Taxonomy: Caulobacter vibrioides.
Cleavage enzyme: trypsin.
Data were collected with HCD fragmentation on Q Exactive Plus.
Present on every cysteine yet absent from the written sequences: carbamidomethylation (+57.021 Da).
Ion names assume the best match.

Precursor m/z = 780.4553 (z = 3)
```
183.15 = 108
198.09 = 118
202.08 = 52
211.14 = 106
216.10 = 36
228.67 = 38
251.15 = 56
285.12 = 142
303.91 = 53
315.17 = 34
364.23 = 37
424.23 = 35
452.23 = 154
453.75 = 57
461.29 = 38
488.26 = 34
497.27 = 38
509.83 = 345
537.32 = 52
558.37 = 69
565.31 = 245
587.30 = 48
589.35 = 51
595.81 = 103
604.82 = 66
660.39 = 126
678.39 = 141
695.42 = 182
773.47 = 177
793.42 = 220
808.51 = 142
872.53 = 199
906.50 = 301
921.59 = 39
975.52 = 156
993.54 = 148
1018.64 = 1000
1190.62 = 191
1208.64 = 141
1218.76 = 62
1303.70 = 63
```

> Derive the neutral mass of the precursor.
Neutral mass = 3 × (m/z − 1.00728) = 2338.344 Da.

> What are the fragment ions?
558.37 = y5 | 695.42 = y6 | 808.51 = y7 | 921.59 = y8 | 461.29 = y8^2 | 1018.64 = y9 | 509.83 = y9^2 | 1218.76 = y11 | 202.08 = b2 | 315.17 = b3 | 452.23 = b4 | 565.31 = b5 | 678.39 = b6 | 793.42 = b7 | 906.50 = b8 | 453.75 = b8^2 | 993.54 = b9 | 497.27 = b9^2 | 1208.64 = b11 | 604.82 = b11^2 | 660.39 = b6-H2O | 975.52 = b9-H2O | 488.26 = b9-H2O^2 | 1190.62 = b11-H2O | 595.81 = b11-H2O^2 | 1303.70 = b12-H2O | 424.23 = a4 | 537.32 = a5 | 183.15 = internal-IP-CO | 198.09 = internal-SQ-H2O | 211.14 = internal-IP | 216.10 = internal-SQ | 251.15 = internal-IH | 364.23 = internal-IHI | 589.35 = internal-PLLHQ

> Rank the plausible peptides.
SNIHIIDLSQSIPLLHQALVK (prob. 99%)